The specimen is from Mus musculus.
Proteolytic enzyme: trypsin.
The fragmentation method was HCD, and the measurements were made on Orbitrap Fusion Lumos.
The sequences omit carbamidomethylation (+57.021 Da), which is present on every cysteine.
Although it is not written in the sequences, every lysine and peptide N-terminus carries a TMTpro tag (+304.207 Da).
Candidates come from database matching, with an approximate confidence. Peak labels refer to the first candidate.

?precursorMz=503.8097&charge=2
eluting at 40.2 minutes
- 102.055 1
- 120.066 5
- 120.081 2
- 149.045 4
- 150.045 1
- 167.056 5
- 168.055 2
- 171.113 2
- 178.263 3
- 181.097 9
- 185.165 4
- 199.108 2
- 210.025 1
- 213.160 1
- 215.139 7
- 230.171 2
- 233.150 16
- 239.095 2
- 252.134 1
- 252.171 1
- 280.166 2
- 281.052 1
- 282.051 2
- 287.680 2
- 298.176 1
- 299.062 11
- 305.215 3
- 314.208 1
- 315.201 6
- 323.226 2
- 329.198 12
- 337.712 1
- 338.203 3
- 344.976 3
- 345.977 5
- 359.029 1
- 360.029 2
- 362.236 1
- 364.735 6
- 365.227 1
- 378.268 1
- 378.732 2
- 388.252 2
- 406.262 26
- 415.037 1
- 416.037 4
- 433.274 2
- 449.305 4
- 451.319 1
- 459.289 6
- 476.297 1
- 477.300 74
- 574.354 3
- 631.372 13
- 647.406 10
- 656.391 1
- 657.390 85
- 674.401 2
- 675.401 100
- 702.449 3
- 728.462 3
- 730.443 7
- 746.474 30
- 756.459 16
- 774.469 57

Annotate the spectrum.
120.066  y1
233.150  y2
406.262  b1
477.300  b2
574.354  b3
675.401  b4
774.469  b5
102.055  y1-H2O
215.139  y2-H2O
314.208  y3-H2O
459.289  b2-H2O
657.390  b4-H2O
756.459  b5-H2O
378.268  a1
449.305  a2
647.406  a4
746.474  a5
171.113  internal-PT-CO
181.097  internal-PT-H2O
185.165  internal-VI-CO
199.108  internal-PT
213.160  internal-VI
280.166  internal-PTV-H2O
298.176  internal-PTV
305.215  cleaved tag

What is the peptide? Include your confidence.
  TAPTVIT	0.99

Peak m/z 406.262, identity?
mz=406.262; ion=b1; description=the first residue (T), charge 1+

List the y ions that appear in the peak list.
y1 and y2.

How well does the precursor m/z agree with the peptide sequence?
Referenced to the computed m/z of 503.8088, the error is +1.7 ppm.